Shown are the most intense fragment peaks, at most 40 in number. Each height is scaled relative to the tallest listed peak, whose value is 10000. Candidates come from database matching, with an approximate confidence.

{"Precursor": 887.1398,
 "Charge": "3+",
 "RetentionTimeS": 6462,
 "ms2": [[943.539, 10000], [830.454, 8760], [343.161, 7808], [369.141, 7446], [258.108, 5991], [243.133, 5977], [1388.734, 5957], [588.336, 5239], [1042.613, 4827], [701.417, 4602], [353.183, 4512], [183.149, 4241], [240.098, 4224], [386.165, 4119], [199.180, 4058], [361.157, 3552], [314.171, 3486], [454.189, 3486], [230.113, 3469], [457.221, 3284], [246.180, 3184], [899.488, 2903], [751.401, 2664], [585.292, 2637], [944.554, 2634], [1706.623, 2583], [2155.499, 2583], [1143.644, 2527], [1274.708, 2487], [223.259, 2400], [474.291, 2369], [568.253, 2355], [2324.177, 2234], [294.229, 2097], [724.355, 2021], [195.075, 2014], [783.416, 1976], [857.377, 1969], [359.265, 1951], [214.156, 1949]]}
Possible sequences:
- MTQEQIIEAVKNMTVLELNDLVK | 0.99
Elemental formula: C115H199N29O38S2; Calculated monoisotopic mass: 2658.3972 Da; Precursor mass error: +0.1 ppm; Matched intensity: 48%; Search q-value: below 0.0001; From protein: Large ribosomal subunit protein bL12 (rplL, A0A0B6AB14); Location: 1-23
Annotated peaks: 246.180 y2; 314.171 internal IEA; 343.161 internal LND; 359.265 y3; 361.157 b3; 386.165 internal QEQ; 474.291 y4; 588.336 y5; 701.417 y6; 830.454 y7; 899.488 y16-18^2+; 943.539 y8; 1042.613 y9; 1143.644 y10; 1274.708 y11; 1388.734 y12

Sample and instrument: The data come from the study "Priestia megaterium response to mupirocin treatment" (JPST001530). The sample is from Priestia megaterium NBRC 15308 = ATCC 14581. Conditions of this sample: strain: NBRC 15308 (ATCC 14581). Digestion protease: trypsin. The instrument in this experiment was Q Exactive.